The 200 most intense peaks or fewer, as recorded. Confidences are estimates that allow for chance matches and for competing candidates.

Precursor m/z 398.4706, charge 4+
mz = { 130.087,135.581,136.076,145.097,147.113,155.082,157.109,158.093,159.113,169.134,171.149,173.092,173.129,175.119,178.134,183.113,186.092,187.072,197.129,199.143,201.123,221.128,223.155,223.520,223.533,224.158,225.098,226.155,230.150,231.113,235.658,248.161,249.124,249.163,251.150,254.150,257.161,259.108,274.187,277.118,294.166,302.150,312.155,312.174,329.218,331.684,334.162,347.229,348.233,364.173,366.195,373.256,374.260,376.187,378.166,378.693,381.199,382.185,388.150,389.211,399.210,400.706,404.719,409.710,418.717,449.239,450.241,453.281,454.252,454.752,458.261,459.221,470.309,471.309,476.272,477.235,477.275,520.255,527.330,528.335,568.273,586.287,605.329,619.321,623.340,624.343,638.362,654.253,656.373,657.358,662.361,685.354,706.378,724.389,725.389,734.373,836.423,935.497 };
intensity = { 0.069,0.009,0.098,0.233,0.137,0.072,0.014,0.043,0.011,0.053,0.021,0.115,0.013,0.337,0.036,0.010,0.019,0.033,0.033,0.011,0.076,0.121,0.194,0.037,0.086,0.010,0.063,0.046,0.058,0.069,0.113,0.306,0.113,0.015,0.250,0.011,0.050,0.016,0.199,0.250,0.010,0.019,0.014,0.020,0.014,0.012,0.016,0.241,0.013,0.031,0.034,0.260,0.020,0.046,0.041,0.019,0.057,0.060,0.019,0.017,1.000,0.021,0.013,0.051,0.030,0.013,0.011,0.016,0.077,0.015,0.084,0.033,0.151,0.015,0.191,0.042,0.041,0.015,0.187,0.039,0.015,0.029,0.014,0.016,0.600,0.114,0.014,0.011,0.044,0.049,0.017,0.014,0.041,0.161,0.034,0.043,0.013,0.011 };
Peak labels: 157.109 = y1-H2O+; 158.093 = y1-NH3+; 175.119 = y1+; 223.155 = a2+; 224.158 = a2+ M+1; 235.658 = y4++; 251.150 = b2+; 254.150 = int GPV; 257.161 = y2-NH3+; 274.187 = y2+; 331.684 = b6++; 366.195 = b7-H2O++; 373.256 = y3+; 374.260 = y3+ M+1; 409.710 = b8-H2O++; 418.717 = b8++; 453.281 = y4-NH3+; 470.309 = y4+; 471.309 = y4+ M+1; 527.330 = y5+; 528.335 = y5+ M+1; 586.287 = int PKGESS; 638.362 = y6-H2O+; 656.373 = y6+; 662.361 = b6+; 836.423 = b8+; 935.497 = b9+
Best hit: HLPKGESSVEGPVVR (0.99)
Modified residues: none
Formula: C69H115N21O22
Matched intensity: 28%
Backbone bonds with an ion: 9 of 14
Source protein: Protein disulfide-isomerase (KK1_003181, A0A151SQ13)
Protein positions: 216-230
Taxon: Cajanus cajan
Order taken from the database: H1-L2, P3-E6

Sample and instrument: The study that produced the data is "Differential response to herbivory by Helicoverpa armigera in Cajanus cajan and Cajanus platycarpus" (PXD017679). Source organism: Cajanus cajan. Sample conditions: material: leaf. The enzyme used for digestion was trypsin. The data come from Q Exactive HF.